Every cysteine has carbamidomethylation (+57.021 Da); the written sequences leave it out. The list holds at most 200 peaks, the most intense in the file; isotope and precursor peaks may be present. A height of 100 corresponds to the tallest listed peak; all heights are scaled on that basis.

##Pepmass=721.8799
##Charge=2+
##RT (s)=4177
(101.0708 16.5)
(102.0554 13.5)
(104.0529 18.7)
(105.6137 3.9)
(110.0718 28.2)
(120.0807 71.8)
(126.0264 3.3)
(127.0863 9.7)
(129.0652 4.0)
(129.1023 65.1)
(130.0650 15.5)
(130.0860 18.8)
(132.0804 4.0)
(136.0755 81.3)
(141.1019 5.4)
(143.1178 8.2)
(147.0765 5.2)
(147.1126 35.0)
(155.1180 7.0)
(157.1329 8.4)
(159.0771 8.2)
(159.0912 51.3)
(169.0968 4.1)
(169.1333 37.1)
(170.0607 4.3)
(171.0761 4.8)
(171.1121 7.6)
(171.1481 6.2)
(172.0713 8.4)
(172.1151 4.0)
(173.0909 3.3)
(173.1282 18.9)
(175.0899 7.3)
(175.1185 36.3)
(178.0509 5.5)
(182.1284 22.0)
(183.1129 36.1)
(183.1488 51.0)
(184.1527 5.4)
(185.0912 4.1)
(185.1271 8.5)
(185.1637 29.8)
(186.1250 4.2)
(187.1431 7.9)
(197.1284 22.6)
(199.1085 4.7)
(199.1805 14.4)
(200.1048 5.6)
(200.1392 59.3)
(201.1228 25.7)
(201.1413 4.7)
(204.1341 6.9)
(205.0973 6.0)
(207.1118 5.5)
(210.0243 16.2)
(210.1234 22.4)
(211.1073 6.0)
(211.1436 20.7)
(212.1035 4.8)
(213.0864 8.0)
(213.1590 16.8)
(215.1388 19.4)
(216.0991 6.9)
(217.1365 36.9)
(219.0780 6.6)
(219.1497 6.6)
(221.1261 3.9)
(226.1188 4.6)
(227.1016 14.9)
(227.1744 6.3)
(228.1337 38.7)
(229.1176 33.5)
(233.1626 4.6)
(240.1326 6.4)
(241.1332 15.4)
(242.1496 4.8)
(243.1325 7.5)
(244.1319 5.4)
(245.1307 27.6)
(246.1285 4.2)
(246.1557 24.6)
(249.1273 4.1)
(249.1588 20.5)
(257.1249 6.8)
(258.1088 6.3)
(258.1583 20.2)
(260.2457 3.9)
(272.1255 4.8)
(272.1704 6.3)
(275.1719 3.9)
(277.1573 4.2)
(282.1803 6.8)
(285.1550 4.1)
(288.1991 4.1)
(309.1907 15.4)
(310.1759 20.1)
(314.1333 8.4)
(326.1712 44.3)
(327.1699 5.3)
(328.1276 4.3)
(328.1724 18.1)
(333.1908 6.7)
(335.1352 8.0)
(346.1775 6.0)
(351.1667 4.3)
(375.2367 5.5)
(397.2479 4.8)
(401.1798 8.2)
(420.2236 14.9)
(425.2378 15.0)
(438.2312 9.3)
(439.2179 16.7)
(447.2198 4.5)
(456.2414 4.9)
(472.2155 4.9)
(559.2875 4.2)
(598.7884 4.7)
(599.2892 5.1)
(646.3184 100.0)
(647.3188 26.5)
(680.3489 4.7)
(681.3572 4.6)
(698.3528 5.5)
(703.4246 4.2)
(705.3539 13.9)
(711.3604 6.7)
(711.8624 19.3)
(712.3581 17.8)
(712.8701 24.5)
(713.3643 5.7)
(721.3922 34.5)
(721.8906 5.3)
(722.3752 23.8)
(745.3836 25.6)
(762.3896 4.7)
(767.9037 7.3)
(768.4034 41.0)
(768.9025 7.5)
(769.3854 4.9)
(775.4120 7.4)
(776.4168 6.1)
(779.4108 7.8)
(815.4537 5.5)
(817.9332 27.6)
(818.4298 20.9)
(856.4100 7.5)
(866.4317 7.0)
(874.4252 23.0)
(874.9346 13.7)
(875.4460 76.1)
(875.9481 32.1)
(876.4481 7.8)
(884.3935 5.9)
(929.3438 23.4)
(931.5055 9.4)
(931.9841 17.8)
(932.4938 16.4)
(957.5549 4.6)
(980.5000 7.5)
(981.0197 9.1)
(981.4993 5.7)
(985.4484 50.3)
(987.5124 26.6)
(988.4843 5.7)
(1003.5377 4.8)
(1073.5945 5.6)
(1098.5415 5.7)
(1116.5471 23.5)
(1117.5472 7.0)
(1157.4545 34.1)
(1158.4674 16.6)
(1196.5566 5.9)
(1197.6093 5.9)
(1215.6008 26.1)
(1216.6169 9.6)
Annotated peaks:
a1 101.07
imm. E 102.06
y1-H2O 129.10
y1-NH3 130.09
y1 147.11
imm. W 159.09
a2 200.14
a2 M+1 201.14
b2-H2O 210.12
b2-NH3 211.11
b2 228.13
b3-H2O 309.19
b3-NH3 310.18
int. PES 314.13
int. Q[Deamidated]VP 326.17
y2 333.19
y3 420.22
b4-H2O 438.23
b4-NH3 439.22
b4 456.24
y5 646.32
y5 M+1 647.32
precursor-H2O 2+ 712.87
y6 745.38
y7-H2O 856.41
y7 874.43
y8 987.51
y9-H2O 1098.54
y9 1116.55
y9 M+1 1117.55
y10-H2O 1197.61
Proposed peptide: QVVEIQ[Deamidated]VPESWK
Probability: 0.99
Lower-ranked matches: -
Calculated monoisotopic mass: 1441.7453 Da
Precursor mass error: -0.0 ppm
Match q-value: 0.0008
Order not shown by the fragments: Q1-V2, P8-E9

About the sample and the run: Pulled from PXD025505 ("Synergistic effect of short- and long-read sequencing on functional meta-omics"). Sample conditions: organism: human gut metagenome; material: feces; clinical group: healthy; extract: protein fraction from sequential DNA/RNA/protein extraction, in-gel tryptic digest. Protein cleavage by trypsin. The instrument in this experiment was Q Exactive HF.